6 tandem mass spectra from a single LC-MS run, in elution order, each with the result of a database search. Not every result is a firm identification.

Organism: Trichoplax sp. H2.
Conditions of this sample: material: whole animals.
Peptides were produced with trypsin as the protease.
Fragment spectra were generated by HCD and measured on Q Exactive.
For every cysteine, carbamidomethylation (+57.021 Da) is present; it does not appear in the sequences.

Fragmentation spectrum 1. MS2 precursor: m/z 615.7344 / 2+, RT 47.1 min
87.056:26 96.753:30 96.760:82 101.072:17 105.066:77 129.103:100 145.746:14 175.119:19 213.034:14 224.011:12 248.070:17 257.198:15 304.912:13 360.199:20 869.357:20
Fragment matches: 175.12 -> y1; 360.20 -> y3; 869.36 -> y7; 248.07 -> b2; 87.06 -> N immonium
Best candidate: SCNCDSFANR - 90%
Cleavages seen: 4 of 9
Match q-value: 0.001

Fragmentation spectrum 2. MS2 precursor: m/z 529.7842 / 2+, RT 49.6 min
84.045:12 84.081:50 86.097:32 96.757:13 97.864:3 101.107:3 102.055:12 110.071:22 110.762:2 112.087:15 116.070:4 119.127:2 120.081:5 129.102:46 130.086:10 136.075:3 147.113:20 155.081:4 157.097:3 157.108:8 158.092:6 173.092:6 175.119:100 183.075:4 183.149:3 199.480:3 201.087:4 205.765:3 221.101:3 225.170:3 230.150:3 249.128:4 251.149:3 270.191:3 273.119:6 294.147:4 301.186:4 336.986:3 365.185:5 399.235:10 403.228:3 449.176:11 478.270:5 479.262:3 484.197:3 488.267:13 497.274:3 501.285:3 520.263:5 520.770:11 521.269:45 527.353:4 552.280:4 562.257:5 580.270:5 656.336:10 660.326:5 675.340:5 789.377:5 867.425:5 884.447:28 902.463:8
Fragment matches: 175.12 -> y1; 403.23 -> y3; 660.33 -> y5; 789.38 -> y6; 902.46 -> y7; 270.19 -> b2; 399.24 -> b3; 656.34 -> b5; 884.45 -> b7; 157.11 -> y1-H2O; 158.09 -> y1-NH3; 273.12 -> y2-NH3; 867.43 -> b7-NH3; 520.77 -> p-H2O++; 521.27 -> p-NH3++; 84.05 -> E-H2O immonium; 86.10 -> L/I immonium; 102.06 -> E immonium; 112.09 -> R-NH3 immonium
Best candidate: RLEEQLDR - 99%
Cleavages seen: 5 of 7
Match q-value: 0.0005

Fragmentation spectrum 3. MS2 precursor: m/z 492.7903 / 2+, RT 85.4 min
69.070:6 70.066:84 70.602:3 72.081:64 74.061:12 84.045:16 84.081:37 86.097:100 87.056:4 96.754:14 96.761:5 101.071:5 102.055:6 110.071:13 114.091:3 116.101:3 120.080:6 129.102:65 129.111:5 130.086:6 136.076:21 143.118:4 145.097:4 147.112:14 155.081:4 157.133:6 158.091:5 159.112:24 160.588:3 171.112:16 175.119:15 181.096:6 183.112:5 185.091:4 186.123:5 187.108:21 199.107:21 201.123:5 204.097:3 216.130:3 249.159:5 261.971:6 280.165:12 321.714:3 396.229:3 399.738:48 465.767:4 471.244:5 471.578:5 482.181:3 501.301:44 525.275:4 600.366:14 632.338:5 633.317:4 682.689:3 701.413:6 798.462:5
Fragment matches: 147.11 -> y1; 501.30 -> y5; 600.37 -> y6; 701.41 -> y7; 798.46 -> y8; 399.74 -> y8++; 187.11 -> b2; 129.10 -> y1-H2O; 130.09 -> y1-NH3; 159.11 -> a2; 70.07 -> P immonium; 72.08 -> V immonium; 74.06 -> T immonium; 84.08 -> K-NH3 immonium
Best candidate: VSPTVPVASK - 99%
Cleavages seen: 5 of 9
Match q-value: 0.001

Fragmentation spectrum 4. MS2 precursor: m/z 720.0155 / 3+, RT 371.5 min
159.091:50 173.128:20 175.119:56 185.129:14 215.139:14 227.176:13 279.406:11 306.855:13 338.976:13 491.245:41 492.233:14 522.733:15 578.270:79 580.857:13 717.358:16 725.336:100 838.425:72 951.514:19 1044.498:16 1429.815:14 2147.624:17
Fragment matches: 175.12 -> y1; 491.25 -> y5; 578.27 -> y6; 725.34 -> y7; 838.43 -> y8; 951.51 -> y9; 185.13 -> b2; 227.18 -> internal-II; 159.09 -> W immonium
Best candidate: IAWATSDSDPYIIFSGGMAR - 90%
Cleavages seen: 7 of 19
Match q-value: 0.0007

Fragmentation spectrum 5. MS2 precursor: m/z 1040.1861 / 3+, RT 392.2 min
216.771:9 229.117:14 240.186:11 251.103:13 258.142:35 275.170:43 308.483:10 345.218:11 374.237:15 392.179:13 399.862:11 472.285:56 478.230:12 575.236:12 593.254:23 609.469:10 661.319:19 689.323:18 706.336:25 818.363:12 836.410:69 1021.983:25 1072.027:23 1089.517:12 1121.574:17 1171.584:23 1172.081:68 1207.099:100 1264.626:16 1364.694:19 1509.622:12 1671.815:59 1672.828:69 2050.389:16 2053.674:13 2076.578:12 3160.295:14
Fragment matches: 275.17 -> y2; 374.24 -> y3; 1671.82 -> y16; 836.41 -> y16++; 1021.98 -> y19++; 1171.58 -> y22++; 1207.10 -> y23++; 229.12 -> b2; 392.18 -> b3; 593.25 -> b5; 706.34 -> b6; 258.14 -> y2-NH3; 575.24 -> b5-H2O; 251.10 -> internal-YS; 1672.83 -> y16 iso1
Best candidate: LDYSNIATVVFSHPPMGTVGLTEDEAVQK - 90%
Cleavages seen: 9 of 28
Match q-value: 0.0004

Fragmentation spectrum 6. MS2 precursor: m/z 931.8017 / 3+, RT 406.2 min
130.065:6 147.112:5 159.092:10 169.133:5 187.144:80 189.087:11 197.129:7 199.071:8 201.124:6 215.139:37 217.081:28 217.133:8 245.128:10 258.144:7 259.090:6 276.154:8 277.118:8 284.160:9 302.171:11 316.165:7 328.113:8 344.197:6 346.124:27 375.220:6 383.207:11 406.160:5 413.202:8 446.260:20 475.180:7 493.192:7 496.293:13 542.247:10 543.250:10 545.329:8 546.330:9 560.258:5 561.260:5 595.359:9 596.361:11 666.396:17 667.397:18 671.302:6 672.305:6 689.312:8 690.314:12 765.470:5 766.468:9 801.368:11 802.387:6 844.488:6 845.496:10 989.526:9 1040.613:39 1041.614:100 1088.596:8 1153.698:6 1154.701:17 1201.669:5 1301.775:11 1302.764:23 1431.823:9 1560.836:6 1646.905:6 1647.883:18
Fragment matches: 147.11 -> y1; 989.53 -> y8; 1088.60 -> y9; 1201.67 -> y10; 189.09 -> b2; 258.14 -> a3; 159.09 -> W immonium
Best candidate: STPFAELQDNTTWTLVEDIESLRK - 60%
Probably co-isolated: TLSEEFLPVWLVAVEK, charge 2, m/z 930.51; its peaks: 215.14 -> b2; 276.15 -> y2; 302.17 -> b3; 375.22 -> y3; 446.26 -> y4; 545.33 -> y5; 560.26 -> b5; 844.49 -> y7; 1040.61 -> y9; 1153.70 -> y10